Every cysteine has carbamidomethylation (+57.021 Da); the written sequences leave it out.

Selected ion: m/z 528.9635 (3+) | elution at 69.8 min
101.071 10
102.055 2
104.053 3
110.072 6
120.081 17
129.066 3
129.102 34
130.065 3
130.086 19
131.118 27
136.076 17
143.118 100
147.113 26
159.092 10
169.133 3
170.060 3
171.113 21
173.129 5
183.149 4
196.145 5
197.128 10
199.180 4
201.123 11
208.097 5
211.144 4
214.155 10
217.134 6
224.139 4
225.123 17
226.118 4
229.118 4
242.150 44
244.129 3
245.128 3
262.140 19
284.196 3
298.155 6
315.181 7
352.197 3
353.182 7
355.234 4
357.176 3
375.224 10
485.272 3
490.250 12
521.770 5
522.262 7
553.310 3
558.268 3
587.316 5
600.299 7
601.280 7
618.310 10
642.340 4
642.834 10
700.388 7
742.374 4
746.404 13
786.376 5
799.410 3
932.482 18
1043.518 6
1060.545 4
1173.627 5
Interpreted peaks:
y1 +K 147.113
y2 +D 262.140
y3 +L 375.224
y4 +D 490.250
y5 +Q 618.310
y6 +K 746.404
y7 +W 932.482
y8 +Q 1060.545
y9 +L 1173.627
y9^2+ 587.316
b2 +GL 171.113
b3 +L 284.196
y1-H2O 129.102
y1-NH3 130.086
y2-H2O 244.129
y5-H2O 600.299
y5-NH3 601.280
y8-NH3 1043.518
y8-H2O^2+ 521.770
y8-NH3^2+ 522.262
y10-H2O^2+ 642.340
y10-NH3^2+ 642.834
a2 143.118
int(DL-CO) 201.123
int(LQ-CO) 214.155
int(DL) 229.118
int(LQ) 242.150
int(WK) 315.181
int(LLQ) 355.234
int(QDL) 357.176
int(KQDL) 485.272
int(WKQD) 558.268
imm(Q) 101.071
imm(W) 159.092
What it could be:
  GLLQLQWKQDLDK (confident, 99%)
Modifications: none
Theoretical neutral mass: 1583.8671 Da
Matched intensity: 70%
Residues whose order the peaks leave open: G1-L2

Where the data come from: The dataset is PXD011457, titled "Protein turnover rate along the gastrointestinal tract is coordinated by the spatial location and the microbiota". The material is from Mus musculus. Recorded for this sample: fraction: SAX fraction pH 3. Enzyme: trypsin. Fragmentation method: HCD.